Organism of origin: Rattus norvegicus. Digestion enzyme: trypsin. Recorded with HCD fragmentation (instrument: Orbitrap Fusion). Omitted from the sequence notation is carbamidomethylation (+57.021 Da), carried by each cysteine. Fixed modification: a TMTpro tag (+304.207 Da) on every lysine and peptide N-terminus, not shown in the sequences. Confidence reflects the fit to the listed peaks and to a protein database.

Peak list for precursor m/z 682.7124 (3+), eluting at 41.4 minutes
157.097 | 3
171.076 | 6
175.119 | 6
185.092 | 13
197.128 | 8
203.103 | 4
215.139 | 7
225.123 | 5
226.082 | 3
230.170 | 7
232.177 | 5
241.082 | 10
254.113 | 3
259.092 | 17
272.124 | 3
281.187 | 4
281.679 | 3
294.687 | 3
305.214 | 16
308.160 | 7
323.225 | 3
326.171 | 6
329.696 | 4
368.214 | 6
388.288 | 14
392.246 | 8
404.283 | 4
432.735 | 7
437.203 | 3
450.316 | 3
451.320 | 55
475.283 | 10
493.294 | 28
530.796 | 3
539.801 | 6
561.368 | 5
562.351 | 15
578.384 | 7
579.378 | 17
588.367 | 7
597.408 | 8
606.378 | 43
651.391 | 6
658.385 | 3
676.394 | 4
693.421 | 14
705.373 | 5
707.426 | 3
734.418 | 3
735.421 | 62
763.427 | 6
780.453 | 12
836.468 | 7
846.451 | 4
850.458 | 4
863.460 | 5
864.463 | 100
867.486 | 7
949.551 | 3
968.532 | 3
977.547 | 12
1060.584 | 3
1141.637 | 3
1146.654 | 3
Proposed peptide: STIEEITTSSNQK
Chance of being right: 99%
Mods: only the fixed ones | Formula: C74[13C]14H150N18[15N]4O32 | Precursor mass error: +0.8 ppm | Explained intensity: 78% | Bonds covered: 12 of 12 | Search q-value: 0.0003 | From protein: Internexin neuronal intermediate filament protein, alpha (Ina, G3V8Q2)
What each peak is: {"internal TT-18": 185.092, "internal TI-18": 197.128, "internal TT": 203.103, "internal TI": 215.139, "internal EE-18": 241.082, "internal EE": 259.092, "y2-17(2+)": 281.679, "cleaved tag": 305.214, "b1": 392.246, "y1": 451.320, "b2-18": 475.283, "b2": 493.294, "y2-18": 561.368, "y2-17": 562.351, "a3": 578.384, "y2": 579.378, "b3-18": 588.367, "b3": 606.378, "y3-17": 676.394, "y3": 693.421, "a4": 707.426, "b4": 735.421, "y4-17": 763.427, "y4": 780.453, "a5": 836.468, "b5-18": 846.451, "y5-17": 850.458, "b5": 864.463, "y5": 867.486, "a6": 949.551, "y6": 968.532, "b6": 977.547, "b7-18": 1060.584}